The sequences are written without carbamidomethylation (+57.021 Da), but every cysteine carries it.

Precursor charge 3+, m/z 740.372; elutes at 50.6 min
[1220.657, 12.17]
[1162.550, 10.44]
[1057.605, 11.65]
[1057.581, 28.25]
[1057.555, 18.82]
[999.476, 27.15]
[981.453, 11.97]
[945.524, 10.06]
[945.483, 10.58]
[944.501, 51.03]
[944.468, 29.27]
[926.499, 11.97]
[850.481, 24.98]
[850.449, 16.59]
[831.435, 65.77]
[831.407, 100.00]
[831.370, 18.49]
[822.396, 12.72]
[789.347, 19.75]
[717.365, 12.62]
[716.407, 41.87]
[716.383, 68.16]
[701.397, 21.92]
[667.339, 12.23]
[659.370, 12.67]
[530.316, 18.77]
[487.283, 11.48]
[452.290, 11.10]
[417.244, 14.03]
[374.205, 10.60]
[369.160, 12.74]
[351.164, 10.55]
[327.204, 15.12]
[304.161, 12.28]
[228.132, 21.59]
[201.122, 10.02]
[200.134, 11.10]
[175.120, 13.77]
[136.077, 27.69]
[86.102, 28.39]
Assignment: EVSALCEPLYLIDGELLER (50%); alternatively EVSAICEPLYLIDGELLER (50%)
Leucine and isoleucine cannot be told apart here.
Fragment annotation, taking the likeliest candidate: 831.407 -> y_7, 716.383 -> y_6, 944.501 -> y_8, 1057.581 -> y_9, 136.077 -> immonium Y, 999.476 -> b_9, 789.347 -> b_7, 417.244 -> y_3, 175.120 -> y_1, 659.370 -> y_5, 304.161 -> y_2, 1220.657 -> y_10, 926.499 -> y_8-H2O, 981.453 -> b_9-H2O, 374.205 -> int PLY, 1162.550 -> b_10, 201.122 -> a_2

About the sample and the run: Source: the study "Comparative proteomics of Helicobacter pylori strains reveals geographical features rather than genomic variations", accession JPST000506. Sample conditions: organism: Helicobacter pylori. enzyme=trypsin.